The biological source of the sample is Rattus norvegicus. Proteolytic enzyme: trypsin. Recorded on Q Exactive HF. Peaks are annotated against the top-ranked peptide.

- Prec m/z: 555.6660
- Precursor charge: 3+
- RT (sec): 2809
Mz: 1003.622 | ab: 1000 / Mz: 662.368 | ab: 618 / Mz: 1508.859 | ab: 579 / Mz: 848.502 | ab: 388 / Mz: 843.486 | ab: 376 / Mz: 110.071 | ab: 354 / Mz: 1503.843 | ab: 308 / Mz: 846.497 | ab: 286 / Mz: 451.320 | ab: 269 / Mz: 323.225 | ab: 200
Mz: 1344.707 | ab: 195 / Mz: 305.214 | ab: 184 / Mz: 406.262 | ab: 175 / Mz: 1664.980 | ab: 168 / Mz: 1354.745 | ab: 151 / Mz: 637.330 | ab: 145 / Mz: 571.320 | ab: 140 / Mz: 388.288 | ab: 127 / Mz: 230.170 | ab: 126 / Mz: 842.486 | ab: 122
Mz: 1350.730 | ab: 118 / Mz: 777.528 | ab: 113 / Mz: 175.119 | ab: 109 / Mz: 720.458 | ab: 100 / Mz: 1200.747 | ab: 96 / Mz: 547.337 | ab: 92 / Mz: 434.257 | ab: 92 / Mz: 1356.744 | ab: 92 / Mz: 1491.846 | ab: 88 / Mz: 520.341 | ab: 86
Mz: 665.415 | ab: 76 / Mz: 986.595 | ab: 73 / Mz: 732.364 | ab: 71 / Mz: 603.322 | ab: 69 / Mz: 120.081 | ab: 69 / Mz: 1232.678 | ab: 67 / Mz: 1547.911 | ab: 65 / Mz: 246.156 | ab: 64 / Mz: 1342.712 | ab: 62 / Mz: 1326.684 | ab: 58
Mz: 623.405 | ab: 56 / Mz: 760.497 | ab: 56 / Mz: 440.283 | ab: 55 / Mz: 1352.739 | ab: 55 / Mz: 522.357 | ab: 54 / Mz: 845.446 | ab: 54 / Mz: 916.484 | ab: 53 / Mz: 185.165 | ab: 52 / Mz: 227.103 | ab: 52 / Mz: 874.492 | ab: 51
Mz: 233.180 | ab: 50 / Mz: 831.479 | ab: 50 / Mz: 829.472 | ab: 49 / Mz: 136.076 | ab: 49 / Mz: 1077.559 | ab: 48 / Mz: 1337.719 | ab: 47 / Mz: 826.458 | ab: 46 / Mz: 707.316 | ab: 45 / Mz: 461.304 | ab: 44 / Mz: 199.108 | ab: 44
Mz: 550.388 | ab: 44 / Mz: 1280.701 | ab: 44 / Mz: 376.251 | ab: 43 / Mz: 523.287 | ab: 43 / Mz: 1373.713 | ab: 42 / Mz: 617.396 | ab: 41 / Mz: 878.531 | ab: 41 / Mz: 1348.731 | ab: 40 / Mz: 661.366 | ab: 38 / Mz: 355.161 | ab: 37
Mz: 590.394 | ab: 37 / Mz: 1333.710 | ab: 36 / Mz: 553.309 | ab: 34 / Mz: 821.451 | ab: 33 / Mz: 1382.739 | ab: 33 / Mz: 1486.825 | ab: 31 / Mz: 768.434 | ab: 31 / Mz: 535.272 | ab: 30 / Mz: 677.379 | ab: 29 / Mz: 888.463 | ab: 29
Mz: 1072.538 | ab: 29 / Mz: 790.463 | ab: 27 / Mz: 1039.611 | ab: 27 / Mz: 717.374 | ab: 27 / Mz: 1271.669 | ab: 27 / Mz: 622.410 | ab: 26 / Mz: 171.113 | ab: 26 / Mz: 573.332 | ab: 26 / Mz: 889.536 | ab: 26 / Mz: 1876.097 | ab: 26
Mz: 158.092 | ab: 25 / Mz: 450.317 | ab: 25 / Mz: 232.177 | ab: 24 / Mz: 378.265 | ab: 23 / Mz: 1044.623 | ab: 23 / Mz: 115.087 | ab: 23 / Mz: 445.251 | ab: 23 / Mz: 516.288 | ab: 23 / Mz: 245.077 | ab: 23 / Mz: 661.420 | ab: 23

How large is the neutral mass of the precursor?
Using (m/z − 1.00728) × 3, the mass is 1663.976 Da.

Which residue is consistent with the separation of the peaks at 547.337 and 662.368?
Gap 115.031: aspartate (D), residue mass 115.027.

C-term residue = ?
K, lysine.

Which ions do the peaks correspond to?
{"y1 +K[+304.2071]": 451.320, "y4 +GLR": 777.528, "y6 +PE": 1003.622, "b1 +[+304.2071]-E": 434.257, "b2 +L": 547.337, "b3 +D": 662.368, "b5 +PE": 888.463, "y2-NH3": 590.394, "y4-NH3": 760.497, "y5-NH3": 889.536, "y6-NH3": 986.595, "a1": 406.262, "prec": 1664.980, "internal PEGLR": 553.309, "cleaved tag": 305.214}

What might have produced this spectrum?
[+304.2071]-ELDPEGLRK[+304.2071], fairly confident

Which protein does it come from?
Protein OS-9 (Os9, Q5RKH6), residues 473 to 481 (not unique: other genes encoding it, 1).